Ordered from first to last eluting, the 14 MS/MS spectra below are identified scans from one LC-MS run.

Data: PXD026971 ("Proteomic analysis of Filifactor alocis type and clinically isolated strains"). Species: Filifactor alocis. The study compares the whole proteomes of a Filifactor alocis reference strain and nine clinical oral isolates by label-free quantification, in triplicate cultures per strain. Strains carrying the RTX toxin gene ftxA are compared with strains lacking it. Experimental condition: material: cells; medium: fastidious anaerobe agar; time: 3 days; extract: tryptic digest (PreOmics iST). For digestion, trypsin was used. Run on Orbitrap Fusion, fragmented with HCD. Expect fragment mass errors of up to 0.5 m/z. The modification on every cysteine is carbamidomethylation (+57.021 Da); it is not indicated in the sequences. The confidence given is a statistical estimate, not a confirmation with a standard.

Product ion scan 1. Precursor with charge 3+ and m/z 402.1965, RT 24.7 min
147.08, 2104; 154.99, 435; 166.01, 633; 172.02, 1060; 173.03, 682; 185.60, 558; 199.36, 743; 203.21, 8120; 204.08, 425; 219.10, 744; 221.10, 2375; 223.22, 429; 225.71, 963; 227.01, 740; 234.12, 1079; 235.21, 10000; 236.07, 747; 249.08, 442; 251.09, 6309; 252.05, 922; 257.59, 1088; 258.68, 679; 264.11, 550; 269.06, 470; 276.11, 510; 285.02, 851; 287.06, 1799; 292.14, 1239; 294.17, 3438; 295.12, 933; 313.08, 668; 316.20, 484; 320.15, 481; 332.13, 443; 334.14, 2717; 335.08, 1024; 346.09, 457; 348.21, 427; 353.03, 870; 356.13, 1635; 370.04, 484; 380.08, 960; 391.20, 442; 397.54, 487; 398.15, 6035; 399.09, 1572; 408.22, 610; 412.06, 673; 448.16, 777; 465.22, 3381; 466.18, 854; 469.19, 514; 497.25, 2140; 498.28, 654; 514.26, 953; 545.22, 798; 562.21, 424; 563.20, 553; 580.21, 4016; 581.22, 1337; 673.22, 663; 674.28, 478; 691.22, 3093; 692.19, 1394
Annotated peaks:
m/z 147.08: y1+
m/z 294.17: y2+
m/z 408.22: y3+
m/z 465.22: y4+
m/z 580.21: y5+
m/z 251.09: b2+
m/z 398.15: b3+
m/z 497.25: b4+
m/z 313.08: b5++
m/z 276.11: y2-H2O+
m/z 391.20: y3-NH3+
m/z 380.08: b3-H2O+
m/z 223.22: a2+
m/z 466.18: y4+ M+1
m/z 498.28: b4+ M+1
m/z 581.22: y5+ M+1
Putative peptide: LHM[+15.9949]VQDGNFK 99%

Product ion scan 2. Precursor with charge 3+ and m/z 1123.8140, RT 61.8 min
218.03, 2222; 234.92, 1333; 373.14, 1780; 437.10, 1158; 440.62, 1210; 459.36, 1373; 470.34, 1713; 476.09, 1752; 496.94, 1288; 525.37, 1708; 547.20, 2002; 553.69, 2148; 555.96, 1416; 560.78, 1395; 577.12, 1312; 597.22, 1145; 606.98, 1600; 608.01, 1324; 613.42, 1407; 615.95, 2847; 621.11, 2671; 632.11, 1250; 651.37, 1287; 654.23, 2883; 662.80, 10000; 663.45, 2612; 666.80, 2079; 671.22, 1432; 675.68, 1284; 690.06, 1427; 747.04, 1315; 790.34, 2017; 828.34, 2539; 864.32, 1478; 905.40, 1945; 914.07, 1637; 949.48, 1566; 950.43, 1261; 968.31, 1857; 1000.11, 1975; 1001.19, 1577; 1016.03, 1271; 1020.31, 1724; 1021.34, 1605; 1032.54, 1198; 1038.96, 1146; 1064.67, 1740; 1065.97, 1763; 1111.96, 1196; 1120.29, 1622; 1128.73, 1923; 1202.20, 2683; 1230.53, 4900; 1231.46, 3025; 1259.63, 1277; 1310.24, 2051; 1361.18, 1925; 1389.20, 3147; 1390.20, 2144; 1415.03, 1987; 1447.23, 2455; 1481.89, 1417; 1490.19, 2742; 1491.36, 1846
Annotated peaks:
m/z 218.03: y2+
m/z 476.09: y4+
m/z 790.34: y7+
m/z 905.40: y8+
m/z 1020.31: y9+
m/z 1230.53: y11+
m/z 615.95: y11++
m/z 914.07: y16++
m/z 949.48: y17++
m/z 1000.11: y18++
m/z 1064.67: y19++
m/z 1128.73: y20++
m/z 1202.20: y21++
m/z 1259.63: y22++
m/z 1310.24: y23++
m/z 1389.20: y25++
m/z 1490.19: y27++
m/z 373.14: b4-H2O+
m/z 632.11: b7-H2O+
m/z 1231.46: y11+ M+1
Putative peptide: GVSM[+15.9949]SDGTTDFQETAGDYNM[+15.9949]PIDDSKVEEAK 99%

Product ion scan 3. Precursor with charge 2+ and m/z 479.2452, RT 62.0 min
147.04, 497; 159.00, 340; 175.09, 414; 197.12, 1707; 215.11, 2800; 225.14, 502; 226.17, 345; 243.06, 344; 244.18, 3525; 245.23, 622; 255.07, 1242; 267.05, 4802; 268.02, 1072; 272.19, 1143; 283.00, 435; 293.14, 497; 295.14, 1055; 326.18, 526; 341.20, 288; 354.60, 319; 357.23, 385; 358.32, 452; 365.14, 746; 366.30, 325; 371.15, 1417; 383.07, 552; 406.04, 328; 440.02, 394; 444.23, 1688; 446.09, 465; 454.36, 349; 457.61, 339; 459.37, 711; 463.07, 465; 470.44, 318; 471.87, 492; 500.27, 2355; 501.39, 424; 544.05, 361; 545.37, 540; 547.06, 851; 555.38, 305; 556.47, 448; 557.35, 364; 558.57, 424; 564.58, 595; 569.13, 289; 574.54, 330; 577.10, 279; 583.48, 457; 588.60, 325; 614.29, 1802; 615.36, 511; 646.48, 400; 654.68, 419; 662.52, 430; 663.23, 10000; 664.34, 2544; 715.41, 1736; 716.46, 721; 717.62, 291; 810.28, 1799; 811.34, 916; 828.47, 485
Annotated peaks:
m/z 175.09: y1+
m/z 272.19: y2+
m/z 371.15: y3+
m/z 500.27: y4+
m/z 663.23: y5+
m/z 810.28: y6+
m/z 295.14: b2+
m/z 255.07: y2-NH3+
m/z 569.13: b4-H2O+
m/z 267.05: a2+
m/z 501.39: y4+ M+1
m/z 664.34: y5+ M+1
m/z 811.34: y6+ M+1
Putative peptide: FFYEVPR 99%

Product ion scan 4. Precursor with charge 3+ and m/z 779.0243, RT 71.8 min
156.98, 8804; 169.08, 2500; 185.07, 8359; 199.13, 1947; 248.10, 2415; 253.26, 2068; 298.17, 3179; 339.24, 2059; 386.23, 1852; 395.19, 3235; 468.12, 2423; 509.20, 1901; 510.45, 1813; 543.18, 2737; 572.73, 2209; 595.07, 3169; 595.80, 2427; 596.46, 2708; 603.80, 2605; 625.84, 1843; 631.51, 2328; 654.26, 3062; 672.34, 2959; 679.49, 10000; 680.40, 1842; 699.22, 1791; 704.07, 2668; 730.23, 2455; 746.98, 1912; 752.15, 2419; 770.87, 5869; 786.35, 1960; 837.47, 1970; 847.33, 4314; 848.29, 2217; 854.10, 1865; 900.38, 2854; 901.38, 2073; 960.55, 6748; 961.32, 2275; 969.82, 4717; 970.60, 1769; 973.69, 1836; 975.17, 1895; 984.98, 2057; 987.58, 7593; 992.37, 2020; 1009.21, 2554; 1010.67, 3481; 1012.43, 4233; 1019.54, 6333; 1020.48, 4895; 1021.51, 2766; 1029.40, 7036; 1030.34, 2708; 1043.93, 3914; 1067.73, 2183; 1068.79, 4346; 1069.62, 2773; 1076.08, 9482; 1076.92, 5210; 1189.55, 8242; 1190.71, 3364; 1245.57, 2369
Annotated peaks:
m/z 248.10: y2+
m/z 395.19: y3+
m/z 509.20: y4+
m/z 672.34: y5+
m/z 386.23: y6++
m/z 900.38: y7+
m/z 1029.40: y8+
m/z 1245.57: y10+
m/z 969.82: y15++
m/z 1019.54: y16++
m/z 1076.08: y17++
m/z 185.07: b2+
m/z 298.17: b3+
m/z 199.13: b4++
m/z 1012.43: y8-NH3+
m/z 156.98: a2+
m/z 654.26: b11++ or y5-H2O+
m/z 901.38: y7+ M+1
m/z 1030.34: y8+ M+1
Putative peptide: ALIVCRDDM[+15.9949]SEEEVYNFTK 99%

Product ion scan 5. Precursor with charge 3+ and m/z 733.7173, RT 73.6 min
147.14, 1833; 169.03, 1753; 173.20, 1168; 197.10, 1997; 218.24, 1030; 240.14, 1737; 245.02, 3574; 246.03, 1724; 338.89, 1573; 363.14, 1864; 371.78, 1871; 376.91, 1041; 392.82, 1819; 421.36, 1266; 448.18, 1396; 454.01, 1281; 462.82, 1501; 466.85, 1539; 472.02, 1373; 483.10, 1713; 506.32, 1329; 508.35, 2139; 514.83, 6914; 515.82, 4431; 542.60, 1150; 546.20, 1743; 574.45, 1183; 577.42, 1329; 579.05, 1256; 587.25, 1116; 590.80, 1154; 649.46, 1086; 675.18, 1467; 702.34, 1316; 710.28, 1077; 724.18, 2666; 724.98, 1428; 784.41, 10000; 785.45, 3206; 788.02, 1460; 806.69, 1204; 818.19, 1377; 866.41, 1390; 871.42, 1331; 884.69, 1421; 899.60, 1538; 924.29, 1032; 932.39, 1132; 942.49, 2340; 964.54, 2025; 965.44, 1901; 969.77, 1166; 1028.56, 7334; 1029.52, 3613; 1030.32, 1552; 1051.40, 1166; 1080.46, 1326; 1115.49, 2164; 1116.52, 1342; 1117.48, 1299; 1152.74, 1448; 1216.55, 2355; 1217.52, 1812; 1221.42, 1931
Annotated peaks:
m/z 147.14: y1+
m/z 784.41: y8+
m/z 1028.56: y10+
m/z 514.83: y10++
m/z 1115.49: y11+
m/z 1216.55: y12+
m/z 240.14: b3+
m/z 542.60: b12++
m/z 866.41: b10-H2O+
m/z 577.42: b13-H2O++
m/z 1029.52: y10+ M+1
m/z 1116.52: y11+ M+1
m/z 1217.52: y12+ M+1
Putative peptide: AAPVSAGDNTVTSPM[+15.9949]PGTILGVK 90%

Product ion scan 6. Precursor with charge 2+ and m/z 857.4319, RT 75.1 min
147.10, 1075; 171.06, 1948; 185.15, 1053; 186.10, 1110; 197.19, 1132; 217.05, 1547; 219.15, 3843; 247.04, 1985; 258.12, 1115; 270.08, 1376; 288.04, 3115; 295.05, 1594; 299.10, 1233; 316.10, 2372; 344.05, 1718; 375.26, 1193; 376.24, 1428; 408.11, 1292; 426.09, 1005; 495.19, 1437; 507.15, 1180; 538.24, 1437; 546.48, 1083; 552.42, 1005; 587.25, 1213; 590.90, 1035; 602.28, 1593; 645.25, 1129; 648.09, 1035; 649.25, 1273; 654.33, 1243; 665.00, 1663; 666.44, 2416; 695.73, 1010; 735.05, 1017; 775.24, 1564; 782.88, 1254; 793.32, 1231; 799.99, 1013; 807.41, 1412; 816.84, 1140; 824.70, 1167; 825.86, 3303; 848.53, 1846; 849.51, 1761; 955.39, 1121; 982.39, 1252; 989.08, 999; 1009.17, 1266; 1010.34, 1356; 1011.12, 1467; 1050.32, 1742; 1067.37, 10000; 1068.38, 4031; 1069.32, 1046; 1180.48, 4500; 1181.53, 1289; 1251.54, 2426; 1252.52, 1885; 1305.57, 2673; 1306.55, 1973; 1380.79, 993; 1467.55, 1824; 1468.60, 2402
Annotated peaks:
m/z 147.10: y1+
m/z 375.26: y3+
m/z 538.24: y4+
m/z 1010.34: y8+
m/z 1067.37: y9+
m/z 1180.48: y10+
m/z 590.90: y10++
m/z 1251.54: y11+
m/z 1467.55: y13+
m/z 247.04: b2+
m/z 649.25: y5-NH3+
m/z 316.10: b3-H2O+
m/z 219.15: a2+
m/z 848.53: parent-H2O++
m/z 1068.38: y9+ M+1
m/z 1181.53: y10+ M+1
m/z 1252.52: y11+ M+1
Putative peptide: FVSEALGMNVQYVEK 99%

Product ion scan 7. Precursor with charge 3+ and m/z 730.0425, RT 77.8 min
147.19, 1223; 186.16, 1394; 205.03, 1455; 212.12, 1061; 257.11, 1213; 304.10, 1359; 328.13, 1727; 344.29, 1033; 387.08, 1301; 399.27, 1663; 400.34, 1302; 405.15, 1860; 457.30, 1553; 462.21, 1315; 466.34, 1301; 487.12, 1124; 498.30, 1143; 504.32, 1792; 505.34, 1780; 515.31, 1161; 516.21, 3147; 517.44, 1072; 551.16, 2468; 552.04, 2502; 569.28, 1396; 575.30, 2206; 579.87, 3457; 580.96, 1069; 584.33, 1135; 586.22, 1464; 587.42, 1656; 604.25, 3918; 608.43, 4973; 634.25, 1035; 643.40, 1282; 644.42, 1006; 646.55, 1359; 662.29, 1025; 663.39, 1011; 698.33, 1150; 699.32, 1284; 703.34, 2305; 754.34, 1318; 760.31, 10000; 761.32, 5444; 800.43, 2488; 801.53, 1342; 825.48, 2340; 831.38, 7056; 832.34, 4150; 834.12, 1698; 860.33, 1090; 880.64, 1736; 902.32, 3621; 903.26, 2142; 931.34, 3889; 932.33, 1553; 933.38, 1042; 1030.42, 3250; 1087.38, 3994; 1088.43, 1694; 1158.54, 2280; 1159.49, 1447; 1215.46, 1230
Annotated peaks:
m/z 147.19: y1+
m/z 405.15: y3+
m/z 504.32: y4+
m/z 575.30: y5+
m/z 703.34: y7+
m/z 760.31: y8+
m/z 831.38: y9+
m/z 902.32: y10+
m/z 1030.42: y12+
m/z 516.21: y12++
m/z 1087.38: y13+
m/z 205.03: b2+
m/z 304.10: b3+
m/z 462.21: b5+
m/z 604.25: b7+
m/z 800.43: b9+
m/z 931.34: b10+
m/z 551.16: b12++
m/z 1215.46: b14+
m/z 608.43: b14++
m/z 586.22: b7-H2O+
m/z 834.12: b21-H2O++
m/z 487.12: y4-NH3+ or y11++
m/z 579.87: y14++ or b13++
m/z 1158.54: y14+ or b13+
m/z 761.32: y8+ M+1
m/z 801.53: b9+ M+1
m/z 832.34: y9+ M+1
m/z 903.26: y10+ M+1
m/z 932.33: b10+ M+1
m/z 1088.43: y13+ M+1
Putative peptide: FGVSAAAPVMVAGGAAAGGAAVEEK 99%

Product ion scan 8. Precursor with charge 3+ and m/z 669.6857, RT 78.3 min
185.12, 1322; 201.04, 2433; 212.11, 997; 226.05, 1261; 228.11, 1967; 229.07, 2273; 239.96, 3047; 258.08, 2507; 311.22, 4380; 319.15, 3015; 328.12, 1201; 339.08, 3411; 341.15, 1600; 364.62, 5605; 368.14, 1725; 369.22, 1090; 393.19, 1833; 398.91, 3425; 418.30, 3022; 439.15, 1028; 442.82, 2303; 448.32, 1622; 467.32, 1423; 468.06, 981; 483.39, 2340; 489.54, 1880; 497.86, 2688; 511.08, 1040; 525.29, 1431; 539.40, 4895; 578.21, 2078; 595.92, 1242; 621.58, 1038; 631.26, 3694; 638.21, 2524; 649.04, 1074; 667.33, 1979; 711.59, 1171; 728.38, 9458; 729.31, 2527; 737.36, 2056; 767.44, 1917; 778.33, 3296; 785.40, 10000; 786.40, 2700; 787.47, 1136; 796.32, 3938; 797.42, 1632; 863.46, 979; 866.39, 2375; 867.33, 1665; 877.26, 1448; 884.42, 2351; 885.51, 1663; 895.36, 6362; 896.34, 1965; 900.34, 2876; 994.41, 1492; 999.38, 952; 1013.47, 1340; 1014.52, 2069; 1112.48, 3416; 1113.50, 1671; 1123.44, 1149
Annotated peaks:
m/z 319.15: y3+
m/z 418.30: y4+
m/z 631.26: y7+
m/z 728.38: y8+
m/z 364.62: y8++
m/z 785.40: y9+
m/z 393.19: y9++
m/z 884.42: y10+
m/z 442.82: y10++
m/z 1013.47: y11+
m/z 1112.48: y12+
m/z 258.08: b2+
m/z 667.33: b6+
m/z 796.32: b7+
m/z 895.36: b8+
m/z 994.41: b9+
m/z 1123.44: b10+
m/z 778.33: b7-H2O+
m/z 729.31: y8+ M+1
m/z 786.40: y9+ M+1
m/z 797.42: b7+ M+1
m/z 885.51: y10+ M+1
m/z 896.34: b8+ M+1
m/z 1113.50: y12+ M+1
Putative peptide: EQPQIAEVVEVGPGGVVDGK 99%

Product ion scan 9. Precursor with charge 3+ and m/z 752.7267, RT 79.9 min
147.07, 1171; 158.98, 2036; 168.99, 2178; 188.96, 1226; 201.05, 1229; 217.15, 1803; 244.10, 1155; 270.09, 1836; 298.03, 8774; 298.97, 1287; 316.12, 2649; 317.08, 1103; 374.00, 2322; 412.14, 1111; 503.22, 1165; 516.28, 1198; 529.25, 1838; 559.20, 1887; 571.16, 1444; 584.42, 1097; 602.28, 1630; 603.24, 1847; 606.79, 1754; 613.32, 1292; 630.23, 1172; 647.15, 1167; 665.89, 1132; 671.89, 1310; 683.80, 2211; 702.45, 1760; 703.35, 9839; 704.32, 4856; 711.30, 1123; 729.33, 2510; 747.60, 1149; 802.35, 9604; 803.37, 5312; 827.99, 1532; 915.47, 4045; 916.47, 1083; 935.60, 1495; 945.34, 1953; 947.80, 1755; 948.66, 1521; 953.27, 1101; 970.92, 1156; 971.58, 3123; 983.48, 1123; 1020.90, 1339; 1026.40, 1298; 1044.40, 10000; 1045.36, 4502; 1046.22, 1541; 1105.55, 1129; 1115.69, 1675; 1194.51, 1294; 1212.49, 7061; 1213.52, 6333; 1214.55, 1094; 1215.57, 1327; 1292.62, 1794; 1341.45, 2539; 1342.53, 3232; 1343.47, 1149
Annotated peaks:
m/z 147.07: y1+
m/z 503.22: y4+
m/z 602.28: y5+
m/z 703.35: y6+
m/z 802.35: y7+
m/z 915.47: y8+
m/z 1115.69: y10+
m/z 935.60: y17++
m/z 970.92: y18++
m/z 1020.90: y19++
m/z 316.12: b3+
m/z 516.28: b5+
m/z 945.34: b9+
m/z 571.16: b11++
m/z 1212.49: b12+
m/z 1341.45: b13+
m/z 827.99: b16++
m/z 711.30: y13-H2O++
m/z 298.03: b3-H2O+
m/z 1026.40: b10-H2O+
m/z 188.96: a2+
m/z 606.79: y11++ or b12++
m/z 1044.40: b10+ or y9+
m/z 704.32: y6+ M+1
m/z 803.37: y7+ M+1
m/z 916.47: y8+ M+1
m/z 1213.52: b12+ M+1
Putative peptide: DTVAEDADKVPAEIVTVENIK 99%

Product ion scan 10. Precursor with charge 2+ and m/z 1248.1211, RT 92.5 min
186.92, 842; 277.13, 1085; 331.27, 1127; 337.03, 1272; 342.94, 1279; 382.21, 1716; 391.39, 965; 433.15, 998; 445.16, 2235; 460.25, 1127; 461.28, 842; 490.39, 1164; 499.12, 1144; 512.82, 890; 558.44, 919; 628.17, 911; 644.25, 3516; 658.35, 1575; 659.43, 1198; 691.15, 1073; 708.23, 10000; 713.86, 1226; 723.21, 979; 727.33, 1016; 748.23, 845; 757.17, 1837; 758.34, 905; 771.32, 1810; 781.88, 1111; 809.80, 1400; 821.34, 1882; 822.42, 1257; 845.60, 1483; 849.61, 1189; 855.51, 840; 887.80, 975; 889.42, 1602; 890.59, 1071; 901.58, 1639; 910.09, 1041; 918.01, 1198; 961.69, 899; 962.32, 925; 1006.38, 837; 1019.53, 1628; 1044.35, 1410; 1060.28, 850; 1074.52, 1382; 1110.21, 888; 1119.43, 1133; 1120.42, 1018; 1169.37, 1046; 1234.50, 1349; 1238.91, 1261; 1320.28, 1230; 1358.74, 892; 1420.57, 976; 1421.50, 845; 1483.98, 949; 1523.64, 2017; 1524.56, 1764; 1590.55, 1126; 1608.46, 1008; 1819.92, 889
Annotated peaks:
m/z 708.23: y6+
m/z 821.34: y7+
m/z 1119.43: y10+
m/z 1819.92: y17+
m/z 1110.21: y22++
m/z 277.13: b2+
m/z 490.39: b5+
m/z 1074.52: b11+
m/z 691.15: y6-NH3+
m/z 658.35: b7-H2O+
m/z 757.17: b8-H2O+
m/z 1358.74: b14-H2O+
m/z 1238.91: parent-H2O++
m/z 758.34: b8-H2O+ M+1
m/z 822.42: y7+ M+1
m/z 1120.42: y10+ M+1
Putative peptide: FEGGVSVVLDASTNGIQLPM[+15.9949]ETSK 90%

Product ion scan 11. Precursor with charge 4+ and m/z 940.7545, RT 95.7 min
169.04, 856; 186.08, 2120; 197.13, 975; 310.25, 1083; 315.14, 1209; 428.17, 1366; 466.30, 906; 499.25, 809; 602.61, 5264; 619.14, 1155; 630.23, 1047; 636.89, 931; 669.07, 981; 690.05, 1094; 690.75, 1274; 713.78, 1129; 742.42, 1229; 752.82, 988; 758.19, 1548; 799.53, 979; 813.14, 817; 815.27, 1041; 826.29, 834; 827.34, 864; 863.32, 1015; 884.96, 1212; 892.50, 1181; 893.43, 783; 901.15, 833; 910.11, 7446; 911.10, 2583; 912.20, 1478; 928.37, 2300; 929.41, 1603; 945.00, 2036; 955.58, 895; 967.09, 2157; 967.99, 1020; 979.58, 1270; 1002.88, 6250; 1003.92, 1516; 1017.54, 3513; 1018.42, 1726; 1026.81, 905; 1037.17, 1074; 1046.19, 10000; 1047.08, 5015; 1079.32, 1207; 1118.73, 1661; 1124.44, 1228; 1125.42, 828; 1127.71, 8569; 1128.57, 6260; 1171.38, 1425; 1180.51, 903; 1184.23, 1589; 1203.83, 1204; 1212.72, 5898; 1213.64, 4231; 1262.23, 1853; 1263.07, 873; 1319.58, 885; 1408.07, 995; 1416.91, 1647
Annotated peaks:
m/z 892.50: y8+
m/z 979.58: y9+
m/z 910.11: y18++
m/z 967.09: y19++
m/z 1017.54: y20++
m/z 1046.19: y21++
m/z 1127.71: y22++
m/z 1184.23: y23++
m/z 1212.72: y24++
m/z 1262.23: y25++
m/z 1416.91: y28++
m/z 945.00: y28+++
m/z 186.08: b2+
m/z 315.14: b3+
m/z 428.17: b4+
m/z 499.25: b5+
m/z 758.19: b7+
m/z 815.27: b8+
m/z 928.37: b9+
m/z 1124.44: b11+
m/z 1037.17: y21-H2O++
m/z 169.04: b2-NH3+
m/z 1319.58: b13-NH3+
m/z 893.43: y8+ M+1
m/z 929.41: b9+ M+1
m/z 1125.42: b11+ M+1
Putative peptide: NAELAQMGIPVIVGIYGTNPAGGGYHSISPTILIAHK 99%

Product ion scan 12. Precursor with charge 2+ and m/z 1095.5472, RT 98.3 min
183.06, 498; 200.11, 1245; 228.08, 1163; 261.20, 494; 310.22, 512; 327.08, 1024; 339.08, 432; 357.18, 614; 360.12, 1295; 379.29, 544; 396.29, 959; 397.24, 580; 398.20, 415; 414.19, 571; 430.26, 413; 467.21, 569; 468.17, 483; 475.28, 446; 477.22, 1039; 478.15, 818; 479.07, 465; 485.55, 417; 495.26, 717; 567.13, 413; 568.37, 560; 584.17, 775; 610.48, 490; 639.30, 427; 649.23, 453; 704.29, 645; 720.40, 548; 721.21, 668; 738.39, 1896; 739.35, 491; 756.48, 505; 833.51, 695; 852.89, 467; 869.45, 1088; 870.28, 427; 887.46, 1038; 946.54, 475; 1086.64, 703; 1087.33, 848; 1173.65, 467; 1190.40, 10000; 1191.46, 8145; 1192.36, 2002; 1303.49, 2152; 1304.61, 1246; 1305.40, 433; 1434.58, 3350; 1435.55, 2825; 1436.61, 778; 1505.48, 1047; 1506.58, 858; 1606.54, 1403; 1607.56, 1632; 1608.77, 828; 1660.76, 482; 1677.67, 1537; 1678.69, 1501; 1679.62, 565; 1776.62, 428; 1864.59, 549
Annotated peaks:
m/z 360.12: y3+
m/z 475.28: y4+
m/z 704.29: y6+
m/z 1190.40: y10+
m/z 1303.49: y11+
m/z 1434.58: y12+
m/z 1505.48: y13+
m/z 1606.54: y14+
m/z 1677.67: y15+
m/z 1776.62: y16+
m/z 228.08: b2+
m/z 327.08: b3+
m/z 414.19: b4+
m/z 584.17: b6+
m/z 756.48: b8+
m/z 887.46: b9+
m/z 1660.76: y15-NH3+
m/z 495.26: b5-H2O+
m/z 567.13: b6-NH3+
m/z 738.39: b8-H2O+
m/z 869.45: b9-H2O+
m/z 200.11: a2+
m/z 1086.64: parent-H2O++
m/z 1087.33: parent-NH3++
m/z 1191.46: y10+ M+1
m/z 1304.61: y11+ M+1
m/z 1435.55: y12+ M+1
m/z 1506.58: y13+ M+1
m/z 1607.56: y14+ M+1
m/z 1678.69: y15+ M+1
Putative peptide: QVVSVATAMIPFLENDDANR 99%

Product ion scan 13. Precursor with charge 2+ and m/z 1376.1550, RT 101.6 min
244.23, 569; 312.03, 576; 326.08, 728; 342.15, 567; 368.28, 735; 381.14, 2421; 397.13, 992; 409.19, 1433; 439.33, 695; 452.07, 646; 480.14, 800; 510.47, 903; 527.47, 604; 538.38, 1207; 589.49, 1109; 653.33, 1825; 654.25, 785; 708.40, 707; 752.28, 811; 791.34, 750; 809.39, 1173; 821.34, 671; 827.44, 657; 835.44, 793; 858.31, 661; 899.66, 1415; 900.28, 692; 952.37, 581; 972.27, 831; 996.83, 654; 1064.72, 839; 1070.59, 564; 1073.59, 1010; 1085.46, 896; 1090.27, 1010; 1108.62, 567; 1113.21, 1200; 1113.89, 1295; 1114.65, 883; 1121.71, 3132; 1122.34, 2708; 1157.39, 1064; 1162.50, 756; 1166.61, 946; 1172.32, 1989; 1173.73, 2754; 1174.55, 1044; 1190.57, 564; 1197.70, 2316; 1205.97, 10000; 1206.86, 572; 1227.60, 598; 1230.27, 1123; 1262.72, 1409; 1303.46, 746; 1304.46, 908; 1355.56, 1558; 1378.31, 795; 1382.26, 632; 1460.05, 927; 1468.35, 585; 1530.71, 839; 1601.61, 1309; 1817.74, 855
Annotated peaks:
m/z 409.19: y3+
m/z 538.38: y4+
m/z 653.33: y5+
m/z 752.28: y6+
m/z 1085.46: y8+
m/z 1172.32: y9+
m/z 1303.46: y10+
m/z 1601.61: y13+
m/z 858.31: y14++
m/z 1121.71: y19++
m/z 1157.39: y20++
m/z 1205.97: y21++
m/z 342.15: b3+
m/z 439.33: b4+
m/z 510.47: b5+
m/z 821.34: b8+
m/z 589.49: b6-H2O+
m/z 1190.57: b12-NH3+
m/z 654.25: y5+ M+1
Putative peptide: IDIPAPDVNTNGQIMSWM[+15.9949]VDEYVK 99%

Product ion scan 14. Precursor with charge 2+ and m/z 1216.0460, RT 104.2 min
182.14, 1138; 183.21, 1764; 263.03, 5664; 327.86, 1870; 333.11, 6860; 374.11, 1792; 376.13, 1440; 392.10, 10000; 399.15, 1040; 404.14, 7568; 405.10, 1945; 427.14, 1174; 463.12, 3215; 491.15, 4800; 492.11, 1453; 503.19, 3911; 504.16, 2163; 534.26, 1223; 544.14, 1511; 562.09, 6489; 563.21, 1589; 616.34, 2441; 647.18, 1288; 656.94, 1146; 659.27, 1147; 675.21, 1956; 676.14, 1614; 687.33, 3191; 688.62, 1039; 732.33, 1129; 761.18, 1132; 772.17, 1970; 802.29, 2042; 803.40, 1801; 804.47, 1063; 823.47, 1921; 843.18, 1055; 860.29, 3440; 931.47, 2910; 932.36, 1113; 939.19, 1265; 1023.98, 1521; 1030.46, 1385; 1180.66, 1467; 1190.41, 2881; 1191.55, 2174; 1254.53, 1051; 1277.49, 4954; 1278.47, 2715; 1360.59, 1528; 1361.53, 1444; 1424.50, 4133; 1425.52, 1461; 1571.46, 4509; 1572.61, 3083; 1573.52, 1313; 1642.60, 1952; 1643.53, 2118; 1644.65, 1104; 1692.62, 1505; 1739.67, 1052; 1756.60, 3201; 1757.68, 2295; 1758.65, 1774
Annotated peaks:
m/z 333.11: y3+
m/z 404.14: y4+
m/z 503.19: y5+
m/z 616.34: y6+
m/z 687.33: y7+
m/z 802.29: y8+
m/z 931.47: y9+
m/z 1030.46: y10+
m/z 1190.41: y11+
m/z 1277.49: y12+
m/z 1424.50: y13+
m/z 1571.46: y14+
m/z 1642.60: y15+
m/z 1756.60: y16+
m/z 263.03: b2+
m/z 392.10: b3+
m/z 491.15: b4+
m/z 562.09: b5+
m/z 675.21: b6+
m/z 860.29: b8+
m/z 1739.67: y16-NH3+
m/z 374.11: b3-H2O+
m/z 544.14: b5-H2O+
m/z 772.17: b7-NH3+
m/z 843.18: b8-NH3+
m/z 463.12: a4+
m/z 534.26: a5+
m/z 647.18: a6+
m/z 761.18: a7+
m/z 405.10: y4+ M+1
m/z 492.11: b4+ M+1
m/z 563.21: b5+ M+1
m/z 932.36: y9+ M+1
m/z 1191.55: y11+ M+1
m/z 1278.47: y12+ M+1
m/z 1425.52: y13+ M+1
m/z 1572.61: y14+ M+1
m/z 1643.53: y15+ M+1
m/z 1757.68: y16+ M+1
Putative peptide: DM[+15.9949]EVALNAFM[+15.9949]SCVEDALVAGEK 99%